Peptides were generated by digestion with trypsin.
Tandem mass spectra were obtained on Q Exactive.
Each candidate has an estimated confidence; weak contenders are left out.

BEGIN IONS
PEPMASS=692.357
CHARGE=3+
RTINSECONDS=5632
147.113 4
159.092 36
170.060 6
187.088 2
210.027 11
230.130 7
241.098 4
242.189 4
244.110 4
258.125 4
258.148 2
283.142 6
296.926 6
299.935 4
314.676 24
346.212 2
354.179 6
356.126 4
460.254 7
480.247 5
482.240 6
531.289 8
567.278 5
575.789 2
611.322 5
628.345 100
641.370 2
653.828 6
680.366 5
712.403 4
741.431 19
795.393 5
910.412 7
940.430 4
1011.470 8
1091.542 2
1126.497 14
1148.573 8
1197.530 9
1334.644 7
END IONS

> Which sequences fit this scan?
1) IKNVGEAYTDGWLPANAQK, probability 99%

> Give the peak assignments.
{"y6": 628.345, "imm(W)": 159.092, "y6²⁺": 314.676, "y7": 741.431, "y5": 531.289, "b11": 1148.573, "y4": 460.254, "b12": 1334.644, "int. PANAQ": 482.240, "int. PAN": 283.142, "int. PANA": 354.179, "y6-NH3": 611.322, "b9-NH3²⁺": 480.247, "b7": 712.403, "int. GW": 244.110, "b2": 242.189, "y1": 147.113, "b6": 641.370, "y3": 346.212, "b10": 1091.542, "y2-NH3": 258.148}